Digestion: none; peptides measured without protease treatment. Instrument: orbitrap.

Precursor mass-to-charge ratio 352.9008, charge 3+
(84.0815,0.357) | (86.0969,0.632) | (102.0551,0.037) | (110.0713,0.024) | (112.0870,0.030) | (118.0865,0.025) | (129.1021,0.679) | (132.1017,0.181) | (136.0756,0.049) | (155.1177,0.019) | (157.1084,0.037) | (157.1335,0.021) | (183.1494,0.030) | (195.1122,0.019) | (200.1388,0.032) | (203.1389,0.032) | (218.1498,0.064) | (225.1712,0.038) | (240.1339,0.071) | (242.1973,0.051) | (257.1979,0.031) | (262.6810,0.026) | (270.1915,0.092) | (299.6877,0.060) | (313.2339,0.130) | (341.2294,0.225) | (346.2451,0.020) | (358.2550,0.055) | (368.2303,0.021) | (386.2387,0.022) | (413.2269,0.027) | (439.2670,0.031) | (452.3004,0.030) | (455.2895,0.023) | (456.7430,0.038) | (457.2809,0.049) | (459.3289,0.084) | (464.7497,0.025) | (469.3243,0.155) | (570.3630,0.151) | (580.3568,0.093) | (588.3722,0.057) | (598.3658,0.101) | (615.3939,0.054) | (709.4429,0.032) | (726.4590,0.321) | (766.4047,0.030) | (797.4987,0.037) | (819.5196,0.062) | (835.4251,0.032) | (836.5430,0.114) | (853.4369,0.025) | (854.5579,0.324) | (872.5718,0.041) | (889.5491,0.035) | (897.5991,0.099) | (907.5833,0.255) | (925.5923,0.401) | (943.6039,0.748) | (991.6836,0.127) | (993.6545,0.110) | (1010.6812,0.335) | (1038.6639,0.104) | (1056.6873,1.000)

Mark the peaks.
y1 +L 132.1017
y2 +A 203.1389
y4 +KK 459.3289
y5 +E 588.3722
b2 +RI 270.1915
b3 +A 341.2294
b4 +K 469.3243
b5 +E 598.3658
b5++ 299.6877
b6 +K 726.4590
b7 +K 854.5579
b8 +A 925.5923
y5-H2O 570.3630
b4-NH3 452.3004
b5-H2O 580.3568
b7-H2O 836.5430
b8-H2O 907.5833
a2 242.1973
a3 313.2339
a8 897.5991
p 1056.6873
int. AK 200.1388
int. KK 257.1979
int. KEK-H2O 368.2303
int. KEK 386.2387
K-NH3 immonium 84.0815
L/I immonium 86.0969
E immonium 102.0551
R-NH3 immonium 112.0870

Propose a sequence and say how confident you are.
RIAKEKKAL, 0.99

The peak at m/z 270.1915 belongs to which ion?
The m/z 270.1915 peak is b2, meaning the first 2 residues (RI), charge 1+.

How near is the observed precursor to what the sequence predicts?
Error -0.9 ppm vs. calculated m/z 352.9011.

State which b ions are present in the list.
b2, b3, b4, b5, b6, b7 and b8.